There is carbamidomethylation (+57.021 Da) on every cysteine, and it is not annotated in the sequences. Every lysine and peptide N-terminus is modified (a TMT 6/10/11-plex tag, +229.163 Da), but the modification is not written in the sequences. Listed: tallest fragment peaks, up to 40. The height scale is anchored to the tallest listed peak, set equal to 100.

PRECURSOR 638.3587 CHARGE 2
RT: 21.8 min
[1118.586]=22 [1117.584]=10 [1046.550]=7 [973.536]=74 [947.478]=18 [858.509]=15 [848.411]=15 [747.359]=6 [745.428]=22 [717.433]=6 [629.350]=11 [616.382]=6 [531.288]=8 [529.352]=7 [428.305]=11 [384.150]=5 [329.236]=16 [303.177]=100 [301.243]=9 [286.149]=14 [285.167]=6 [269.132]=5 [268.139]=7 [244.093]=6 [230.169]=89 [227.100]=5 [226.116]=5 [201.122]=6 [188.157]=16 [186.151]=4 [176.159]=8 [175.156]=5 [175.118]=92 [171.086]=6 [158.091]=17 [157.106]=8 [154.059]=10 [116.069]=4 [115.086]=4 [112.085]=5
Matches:
  VVTSEIDQR: high
Modified residues: only the fixed ones
Chemical formula: C51[13C]4H95N14[15N]O19
Theoretical neutral mass: 1274.7033 Da
Error: -0.4 ppm
Cleavages seen: 8 of 8
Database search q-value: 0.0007
Order not shown by the fragments: none
Fragment ions: 112.085 Imm-R-17; 157.106 y1-18; 158.091 y1-17; 175.118 y1; 201.122 internal-VT; 230.169 tag ion; 244.093 internal-DQ; 285.167 y2-18; 286.149 y2-17; 301.243 a1; 303.177 y2; 329.236 b1; 428.305 b2; 529.352 b3; 531.288 y4; 616.382 b4; 629.350 parent-18(2+); 717.433 a5; 745.428 b5; 747.359 y6; 848.411 y7; 858.509 b6; 947.478 y8; 973.536 b7

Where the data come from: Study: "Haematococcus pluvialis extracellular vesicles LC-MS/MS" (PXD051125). The study profiles the proteins of extracellular vesicles isolated from the culture medium of the microalga Haematococcus pluvialis at three growth stages (green vegetative motile, green nonmotile, red nonmotile cyst), grown under high light and sodium acetate stress. Two biological replicates per stage were TMT-labelled, pooled, and fractionated by HPLC before LC-MS/MS. EVs isolated from culture medium; proteins extracted with an exosome protein kit, reduced with DTT, alkylated with iodoacetamide, trypsin digested, C18 desalted, TMT labelled, HPLC fractionated, LC-MS/MS, MaxQuant. Conditions of this sample: organism: Haematococcus pluvialis; material: extracellular vesicles from culture medium; treatment: high light (350 µmol/m2/s) and sodium acetate (45 mM) stress; extract: exosome protein extraction kit, tryptic peptides; method: TMT labelling, HPLC fractionation, LC-MS/MS. Protease for the digest: trypsin.